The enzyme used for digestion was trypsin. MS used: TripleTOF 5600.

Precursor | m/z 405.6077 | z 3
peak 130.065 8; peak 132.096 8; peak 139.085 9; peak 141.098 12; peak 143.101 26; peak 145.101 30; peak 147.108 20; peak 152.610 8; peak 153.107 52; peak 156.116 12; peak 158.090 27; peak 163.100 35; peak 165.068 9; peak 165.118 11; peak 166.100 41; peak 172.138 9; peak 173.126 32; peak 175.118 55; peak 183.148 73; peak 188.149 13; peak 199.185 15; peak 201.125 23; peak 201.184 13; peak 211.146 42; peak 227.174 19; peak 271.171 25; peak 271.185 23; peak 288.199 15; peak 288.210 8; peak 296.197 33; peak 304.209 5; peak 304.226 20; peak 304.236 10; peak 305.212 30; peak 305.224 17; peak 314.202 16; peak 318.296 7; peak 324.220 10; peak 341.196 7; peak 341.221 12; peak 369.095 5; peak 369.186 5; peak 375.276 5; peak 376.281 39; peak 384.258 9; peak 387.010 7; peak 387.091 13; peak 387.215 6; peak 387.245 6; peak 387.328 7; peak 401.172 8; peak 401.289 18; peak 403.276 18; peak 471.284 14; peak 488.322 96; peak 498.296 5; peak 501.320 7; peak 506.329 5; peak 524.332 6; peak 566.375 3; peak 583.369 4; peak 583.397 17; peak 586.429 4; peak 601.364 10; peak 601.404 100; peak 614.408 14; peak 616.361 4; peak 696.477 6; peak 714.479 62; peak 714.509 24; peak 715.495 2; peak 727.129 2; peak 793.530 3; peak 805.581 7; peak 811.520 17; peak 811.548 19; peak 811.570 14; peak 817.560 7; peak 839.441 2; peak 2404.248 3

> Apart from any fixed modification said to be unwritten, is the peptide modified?
Yes, the peptide bears an iTRAQ 8-plex tag on the N-terminus.

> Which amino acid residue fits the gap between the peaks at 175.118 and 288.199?
Difference 113.081, in line with leucine or isoleucine (L/I) (residue mass 113.084).

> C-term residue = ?
R, that is, arginine.

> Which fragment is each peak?
175.12 -> y1 +R, 288.20 -> y2 +L, 401.29 -> y3 +L, 488.32 -> y4 +S, 601.40 -> y5 +L, 714.48 -> y6 +L, 811.55 -> y7 +P, 271.19 -> y7^3, 614.41 -> b3 +(itraq8)-VPL, 158.09 -> y1-NH3, 271.17 -> y2-NH3, 384.26 -> y3-NH3, 471.28 -> y4-NH3, 583.40 -> y5-H2O, 696.48 -> y6-H2O, 793.53 -> y7-H2O, 376.28 -> a1, 586.43 -> a3, 305.21 -> intact tag

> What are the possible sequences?
(itraq8)-VPLLSLLR, 99%